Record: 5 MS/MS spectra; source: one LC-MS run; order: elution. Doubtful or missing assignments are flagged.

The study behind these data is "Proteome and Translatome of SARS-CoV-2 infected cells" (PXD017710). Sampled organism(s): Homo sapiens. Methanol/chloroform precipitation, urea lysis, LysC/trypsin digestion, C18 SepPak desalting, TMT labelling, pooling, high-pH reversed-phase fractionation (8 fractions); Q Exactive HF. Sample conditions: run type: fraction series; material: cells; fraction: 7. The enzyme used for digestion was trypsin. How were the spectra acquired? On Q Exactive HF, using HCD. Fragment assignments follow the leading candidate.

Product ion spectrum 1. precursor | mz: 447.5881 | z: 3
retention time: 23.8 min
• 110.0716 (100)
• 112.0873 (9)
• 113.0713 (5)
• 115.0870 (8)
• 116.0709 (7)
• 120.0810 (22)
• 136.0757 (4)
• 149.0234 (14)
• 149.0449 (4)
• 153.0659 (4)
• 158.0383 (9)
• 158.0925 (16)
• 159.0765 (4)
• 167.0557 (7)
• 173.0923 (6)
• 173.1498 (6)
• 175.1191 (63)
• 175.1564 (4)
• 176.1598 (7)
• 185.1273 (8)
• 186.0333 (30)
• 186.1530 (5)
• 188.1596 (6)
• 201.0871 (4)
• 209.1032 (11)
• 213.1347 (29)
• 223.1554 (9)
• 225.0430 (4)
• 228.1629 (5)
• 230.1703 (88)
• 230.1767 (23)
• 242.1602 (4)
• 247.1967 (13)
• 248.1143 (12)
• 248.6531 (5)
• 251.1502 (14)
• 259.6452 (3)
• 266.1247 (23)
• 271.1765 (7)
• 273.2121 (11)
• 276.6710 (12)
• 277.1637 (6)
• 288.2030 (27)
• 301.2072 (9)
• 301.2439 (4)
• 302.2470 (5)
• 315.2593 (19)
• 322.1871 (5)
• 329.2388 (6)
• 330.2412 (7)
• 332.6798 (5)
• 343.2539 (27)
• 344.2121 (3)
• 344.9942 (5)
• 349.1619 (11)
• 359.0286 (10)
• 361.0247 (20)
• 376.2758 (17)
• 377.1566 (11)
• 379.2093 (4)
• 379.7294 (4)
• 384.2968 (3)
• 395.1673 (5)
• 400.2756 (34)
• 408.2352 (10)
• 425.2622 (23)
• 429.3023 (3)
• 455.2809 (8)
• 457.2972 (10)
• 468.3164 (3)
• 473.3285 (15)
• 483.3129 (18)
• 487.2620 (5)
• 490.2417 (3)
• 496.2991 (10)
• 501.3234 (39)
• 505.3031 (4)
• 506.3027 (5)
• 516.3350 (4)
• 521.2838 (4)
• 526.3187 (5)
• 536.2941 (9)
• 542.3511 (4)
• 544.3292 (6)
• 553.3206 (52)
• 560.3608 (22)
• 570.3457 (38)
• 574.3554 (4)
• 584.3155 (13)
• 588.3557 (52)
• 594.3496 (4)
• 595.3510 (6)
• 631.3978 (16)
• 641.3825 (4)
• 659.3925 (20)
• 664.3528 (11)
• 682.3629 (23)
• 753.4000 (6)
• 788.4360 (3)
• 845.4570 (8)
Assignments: 175.12 -> y(1); 288.20 -> y(2); 425.26 -> y(3); 213.13 -> y(3)^2+; 496.30 -> y(4); 248.65 -> y(4)^2+; 553.32 -> y(5); 277.16 -> y(5)^2+; 682.36 -> y(6); 753.40 -> y(7); 343.25 -> b(1); 400.28 -> b(2); 501.32 -> b(3); 588.36 -> b(4); 659.39 -> b(5); 788.44 -> b(6); 845.46 -> b(7); 158.09 -> y(1)-17; 271.18 -> y(2)-17; 408.24 -> y(3)-17; 536.29 -> y(5)-17; 664.35 -> y(6)-18; 332.68 -> y(6)-18^2+; 483.31 -> b(3)-18; 570.35 -> b(4)-18; 641.38 -> b(5)-18; 315.26 -> a(1); 473.33 -> a(3); 560.36 -> a(4); 631.40 -> a(5); 159.08 -> GT internal; 173.09 -> AE-28 internal; 201.09 -> AE internal; 209.10 -> AH internal; 223.16 -> HL-28 internal; 251.15 -> HL internal; 266.12 -> GAH internal; 322.19 -> AHL internal; 379.21 -> GAHL internal; 395.17 -> EGAH internal; 110.07 -> H immonium; 112.09 -> R-17 immonium; 230.17 -> cleaved tag
Candidates:
1. [+229.1629]-LGTSAEGAHLR (prob. 99%)
Matched intensity: 67%
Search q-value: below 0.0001
Source protein: Rab3 GTPase-activating protein catalytic subunit (RAB3GAP1, Q15042)
Protein positions: 661-671

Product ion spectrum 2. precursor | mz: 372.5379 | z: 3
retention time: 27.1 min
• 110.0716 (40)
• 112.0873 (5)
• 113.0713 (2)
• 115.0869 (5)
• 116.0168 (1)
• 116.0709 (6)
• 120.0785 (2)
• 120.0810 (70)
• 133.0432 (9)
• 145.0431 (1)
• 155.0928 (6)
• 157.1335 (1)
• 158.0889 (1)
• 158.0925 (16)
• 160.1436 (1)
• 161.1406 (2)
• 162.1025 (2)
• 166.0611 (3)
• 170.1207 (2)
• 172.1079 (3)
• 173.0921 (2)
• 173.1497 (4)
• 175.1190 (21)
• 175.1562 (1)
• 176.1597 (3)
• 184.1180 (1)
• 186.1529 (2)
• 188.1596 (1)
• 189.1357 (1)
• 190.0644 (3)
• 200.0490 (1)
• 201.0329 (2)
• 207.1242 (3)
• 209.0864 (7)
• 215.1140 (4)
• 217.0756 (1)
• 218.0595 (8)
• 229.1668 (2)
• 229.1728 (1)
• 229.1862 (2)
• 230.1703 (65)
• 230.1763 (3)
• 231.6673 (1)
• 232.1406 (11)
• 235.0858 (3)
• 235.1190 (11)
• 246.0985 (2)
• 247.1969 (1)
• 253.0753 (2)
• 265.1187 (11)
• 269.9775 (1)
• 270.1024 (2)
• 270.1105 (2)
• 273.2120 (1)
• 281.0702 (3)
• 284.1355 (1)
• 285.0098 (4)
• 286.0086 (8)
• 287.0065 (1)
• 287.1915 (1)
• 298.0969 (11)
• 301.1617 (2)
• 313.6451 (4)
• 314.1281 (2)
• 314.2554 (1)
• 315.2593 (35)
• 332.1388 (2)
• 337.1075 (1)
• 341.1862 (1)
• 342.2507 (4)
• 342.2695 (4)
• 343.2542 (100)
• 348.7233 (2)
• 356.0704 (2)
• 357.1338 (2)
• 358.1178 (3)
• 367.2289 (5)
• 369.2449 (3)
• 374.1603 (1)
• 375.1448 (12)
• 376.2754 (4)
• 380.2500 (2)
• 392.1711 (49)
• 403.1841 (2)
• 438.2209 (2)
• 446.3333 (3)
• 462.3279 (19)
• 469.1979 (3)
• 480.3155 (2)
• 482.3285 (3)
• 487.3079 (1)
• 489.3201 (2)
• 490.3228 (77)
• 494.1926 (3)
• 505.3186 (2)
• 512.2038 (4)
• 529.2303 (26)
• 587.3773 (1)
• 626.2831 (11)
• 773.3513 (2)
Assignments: 175.12 -> y(1); 232.14 -> y(2); 392.17 -> y(3); 529.23 -> y(4); 265.12 -> y(4)^2+; 626.28 -> y(5); 313.65 -> y(5)^2+; 773.35 -> y(6); 343.25 -> b(1); 490.32 -> b(2); 587.38 -> b(3); 158.09 -> y(1)-17; 215.11 -> y(2)-17; 374.16 -> y(3)-18; 375.14 -> y(3)-17; 512.20 -> y(4)-17; 315.26 -> a(1); 462.33 -> a(2); 190.06 -> C[+57.0215]G-28 internal; 207.12 -> PH-28 internal; 218.06 -> C[+57.0215]G internal; 235.12 -> PH internal; 270.10 -> HC[+57.0215]-28 internal; 298.10 -> HC[+57.0215] internal; 110.07 -> H immonium; 112.09 -> R-17 immonium; 120.08 -> F immonium; 133.04 -> C(cam) immonium; 230.17 -> cleaved tag
Candidates:
1. [+229.1629]-LFPHC[+57.0215]GR (prob. 50%)
2. [+229.1629]-IFPHC[+57.0215]GR (prob. 50%)
The sequence fits with Ile and with Leu.

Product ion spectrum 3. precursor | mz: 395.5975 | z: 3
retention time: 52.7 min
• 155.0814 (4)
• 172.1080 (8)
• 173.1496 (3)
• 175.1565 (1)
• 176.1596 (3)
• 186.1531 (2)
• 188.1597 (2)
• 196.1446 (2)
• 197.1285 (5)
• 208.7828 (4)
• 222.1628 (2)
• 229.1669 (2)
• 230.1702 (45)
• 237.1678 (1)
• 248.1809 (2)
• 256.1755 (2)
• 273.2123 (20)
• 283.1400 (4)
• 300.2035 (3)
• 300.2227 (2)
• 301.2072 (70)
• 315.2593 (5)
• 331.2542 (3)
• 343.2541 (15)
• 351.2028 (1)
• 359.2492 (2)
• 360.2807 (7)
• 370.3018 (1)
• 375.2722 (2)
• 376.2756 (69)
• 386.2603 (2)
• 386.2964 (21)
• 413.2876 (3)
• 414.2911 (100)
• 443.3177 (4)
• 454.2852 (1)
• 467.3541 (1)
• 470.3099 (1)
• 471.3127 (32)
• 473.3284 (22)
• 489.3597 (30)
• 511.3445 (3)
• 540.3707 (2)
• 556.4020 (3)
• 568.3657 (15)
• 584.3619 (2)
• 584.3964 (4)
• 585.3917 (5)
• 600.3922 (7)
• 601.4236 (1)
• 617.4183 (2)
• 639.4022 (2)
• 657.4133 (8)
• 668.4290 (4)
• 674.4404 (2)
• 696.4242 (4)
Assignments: 376.28 -> y(1); 489.36 -> y(2); 617.42 -> y(3); 674.44 -> y(4); 301.21 -> b(1); 414.29 -> b(2); 511.34 -> b(3); 568.37 -> b(4); 696.42 -> b(5); 359.25 -> y(1)-17; 600.39 -> y(3)-17; 657.41 -> y(4)-17; 273.21 -> a(1); 386.30 -> a(2); 540.37 -> a(4); 668.43 -> a(5); 155.08 -> PG internal; 283.14 -> PGQ internal; 230.17 -> cleaved tag
Candidates:
1. [+229.1629]-ALPGQLK[+229.1629] (prob. 90%)
Matched intensity: 72%

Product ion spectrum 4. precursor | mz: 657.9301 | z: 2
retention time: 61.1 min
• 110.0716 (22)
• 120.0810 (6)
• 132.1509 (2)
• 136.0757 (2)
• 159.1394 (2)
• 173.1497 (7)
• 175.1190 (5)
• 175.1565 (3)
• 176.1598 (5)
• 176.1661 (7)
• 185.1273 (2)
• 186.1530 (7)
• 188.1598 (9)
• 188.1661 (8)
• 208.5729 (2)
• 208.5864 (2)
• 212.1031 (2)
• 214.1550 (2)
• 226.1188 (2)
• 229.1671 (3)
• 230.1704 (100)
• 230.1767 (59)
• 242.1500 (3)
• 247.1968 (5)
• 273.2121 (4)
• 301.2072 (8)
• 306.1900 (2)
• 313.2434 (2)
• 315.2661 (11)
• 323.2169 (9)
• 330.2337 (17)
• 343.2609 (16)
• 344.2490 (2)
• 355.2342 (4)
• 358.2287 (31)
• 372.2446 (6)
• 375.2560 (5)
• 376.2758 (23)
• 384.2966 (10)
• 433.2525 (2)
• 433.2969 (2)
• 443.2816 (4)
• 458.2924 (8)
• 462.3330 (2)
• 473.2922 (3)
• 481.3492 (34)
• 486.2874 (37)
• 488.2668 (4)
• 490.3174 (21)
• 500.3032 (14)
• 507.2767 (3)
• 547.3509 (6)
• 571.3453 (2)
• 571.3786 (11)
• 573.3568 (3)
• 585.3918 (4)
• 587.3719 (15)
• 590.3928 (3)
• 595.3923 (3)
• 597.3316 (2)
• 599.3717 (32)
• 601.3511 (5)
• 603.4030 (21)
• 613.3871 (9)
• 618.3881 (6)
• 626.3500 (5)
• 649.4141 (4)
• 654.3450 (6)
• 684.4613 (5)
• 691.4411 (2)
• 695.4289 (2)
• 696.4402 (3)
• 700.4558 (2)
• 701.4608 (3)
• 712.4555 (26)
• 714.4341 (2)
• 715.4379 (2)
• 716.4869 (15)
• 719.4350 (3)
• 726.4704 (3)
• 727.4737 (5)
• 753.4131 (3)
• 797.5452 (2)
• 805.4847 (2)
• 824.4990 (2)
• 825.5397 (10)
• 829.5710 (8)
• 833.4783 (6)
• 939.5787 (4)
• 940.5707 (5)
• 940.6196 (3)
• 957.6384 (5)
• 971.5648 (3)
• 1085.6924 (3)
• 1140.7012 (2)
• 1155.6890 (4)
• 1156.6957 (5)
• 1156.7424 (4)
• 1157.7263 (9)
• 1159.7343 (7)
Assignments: 376.28 -> y(1); 490.32 -> y(2); 603.40 -> y(3); 716.49 -> y(4); 829.57 -> y(5); 957.64 -> y(6); 358.23 -> b(1); 486.29 -> b(2); 599.37 -> b(3); 712.46 -> b(4); 825.54 -> b(5); 939.58 -> b(6); 473.29 -> y(2)-17; 585.39 -> y(3)-18; 695.43 -> b(4)-17; 330.23 -> a(1); 458.29 -> a(2); 571.38 -> a(3); 684.46 -> a(4); 797.55 -> a(5); 649.41 -> p-17^2+; 355.23 -> QLL internal; 230.17 -> cleaved tag
Candidates:
1. [+229.1629]-QQLLLNK[+229.1629] (prob. 99%)
Matched intensity: 46%
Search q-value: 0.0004

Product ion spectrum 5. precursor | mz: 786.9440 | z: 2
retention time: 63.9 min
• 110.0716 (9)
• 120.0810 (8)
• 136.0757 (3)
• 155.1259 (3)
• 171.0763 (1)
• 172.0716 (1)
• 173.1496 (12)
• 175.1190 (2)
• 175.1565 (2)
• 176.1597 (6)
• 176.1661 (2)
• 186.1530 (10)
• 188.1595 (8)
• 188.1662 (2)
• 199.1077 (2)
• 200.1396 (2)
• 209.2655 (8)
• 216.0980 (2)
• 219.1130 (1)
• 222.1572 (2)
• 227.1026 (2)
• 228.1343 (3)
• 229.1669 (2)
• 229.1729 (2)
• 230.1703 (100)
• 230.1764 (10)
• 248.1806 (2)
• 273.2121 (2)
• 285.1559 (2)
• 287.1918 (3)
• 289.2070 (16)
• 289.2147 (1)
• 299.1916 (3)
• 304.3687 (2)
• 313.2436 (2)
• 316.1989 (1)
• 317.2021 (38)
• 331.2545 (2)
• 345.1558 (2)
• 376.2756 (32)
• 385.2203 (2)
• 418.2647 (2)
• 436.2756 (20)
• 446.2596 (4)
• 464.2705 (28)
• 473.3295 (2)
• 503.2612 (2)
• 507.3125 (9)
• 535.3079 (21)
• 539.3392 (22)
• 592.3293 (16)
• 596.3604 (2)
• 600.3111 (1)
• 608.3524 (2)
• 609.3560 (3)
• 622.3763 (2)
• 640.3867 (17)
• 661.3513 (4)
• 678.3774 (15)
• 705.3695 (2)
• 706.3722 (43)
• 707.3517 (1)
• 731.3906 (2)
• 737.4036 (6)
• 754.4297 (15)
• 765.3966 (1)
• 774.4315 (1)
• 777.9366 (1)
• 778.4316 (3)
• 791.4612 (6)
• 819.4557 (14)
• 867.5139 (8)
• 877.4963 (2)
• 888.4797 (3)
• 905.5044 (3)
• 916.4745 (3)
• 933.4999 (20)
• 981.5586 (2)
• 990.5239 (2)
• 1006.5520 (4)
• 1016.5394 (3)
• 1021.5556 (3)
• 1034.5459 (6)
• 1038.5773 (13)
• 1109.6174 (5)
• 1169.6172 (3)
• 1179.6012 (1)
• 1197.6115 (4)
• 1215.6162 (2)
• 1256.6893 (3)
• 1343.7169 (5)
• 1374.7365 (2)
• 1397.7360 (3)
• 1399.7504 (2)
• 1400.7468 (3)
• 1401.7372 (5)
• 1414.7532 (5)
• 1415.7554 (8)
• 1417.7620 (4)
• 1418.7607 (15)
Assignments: 376.28 -> y(1); 539.34 -> y(2); 640.39 -> y(3); 754.43 -> y(4); 867.51 -> y(5); 981.56 -> y(6); 1038.58 -> y(7); 1109.62 -> y(8); 1256.69 -> y(9); 317.20 -> b(1); 464.27 -> b(2); 535.31 -> b(3); 592.33 -> b(4); 706.37 -> b(5); 819.46 -> b(6); 933.50 -> b(7); 1034.55 -> b(8); 1197.61 -> b(9); 622.38 -> y(3)-18; 737.40 -> y(4)-17; 1021.56 -> y(7)-17; 446.26 -> b(2)-18; 916.47 -> b(7)-17; 1016.54 -> b(8)-18; 1179.60 -> b(9)-18; 289.21 -> a(1); 436.28 -> a(2); 507.31 -> a(3); 678.38 -> a(5); 791.46 -> a(6); 905.50 -> a(7); 1006.55 -> a(8); 1169.62 -> a(9); 777.94 -> p-18^2+; 778.43 -> p-17^2+; 172.07 -> GN internal; 200.14 -> NL-28 internal; 216.10 -> NT internal; 219.11 -> FA internal; 228.13 -> NL internal; 285.16 -> GNL internal; 120.08 -> F immonium; 136.08 -> Y immonium; 230.17 -> cleaved tag
Candidates:
1. [+229.1629]-SFAGNLNTYK[+229.1629] (prob. 99%)
Matched intensity: 74%
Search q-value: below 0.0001
Source protein: ATP-dependent 6-phosphofructokinase, platelet type (PFKP, Q01813)
Protein positions: 386-395